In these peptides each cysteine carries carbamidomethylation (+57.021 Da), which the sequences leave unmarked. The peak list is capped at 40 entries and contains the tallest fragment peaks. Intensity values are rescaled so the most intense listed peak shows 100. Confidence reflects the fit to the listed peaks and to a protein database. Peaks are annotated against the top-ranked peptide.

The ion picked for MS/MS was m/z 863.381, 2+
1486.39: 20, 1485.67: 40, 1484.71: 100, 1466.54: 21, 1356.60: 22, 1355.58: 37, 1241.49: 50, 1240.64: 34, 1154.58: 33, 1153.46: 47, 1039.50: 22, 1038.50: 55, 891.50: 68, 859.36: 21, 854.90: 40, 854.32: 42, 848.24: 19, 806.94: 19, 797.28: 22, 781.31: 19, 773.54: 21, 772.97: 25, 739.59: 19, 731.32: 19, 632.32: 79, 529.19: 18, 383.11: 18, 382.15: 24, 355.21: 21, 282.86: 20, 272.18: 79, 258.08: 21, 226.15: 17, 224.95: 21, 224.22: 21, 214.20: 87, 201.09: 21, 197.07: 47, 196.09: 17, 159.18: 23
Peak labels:
214.20 a2
224.22 b2-H2O
272.18 y2
632.32 y5
731.32 y6
854.32 precursor-H2O^2
891.50 y7
1038.50 y8
1039.50 y8+i
1153.46 y9
1154.58 y9+i
1240.64 y10
1355.58 y11
1356.60 y11+i
1466.54 y12-H2O
1484.71 y12
1485.67 y12+i
Likeliest peptide: QIEDSDFCVSCIPR (99%)
PTMs: only the fixed ones; Formula: C71H112N20O26S2; Observed mass: 1724.747 Da; Order not shown by the fragments: Q1-I2, S10-I12, P13-R14

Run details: Sample species: Arabidopsis thaliana. Sample conditions: material: seedlings (2-week-old); extract: anti-GFP immunoprecipitate. Enzyme: trypsin. The mass spectrometer was Orbitrap Fusion. The fragment scans are low resolution (about ±0.5 m/z).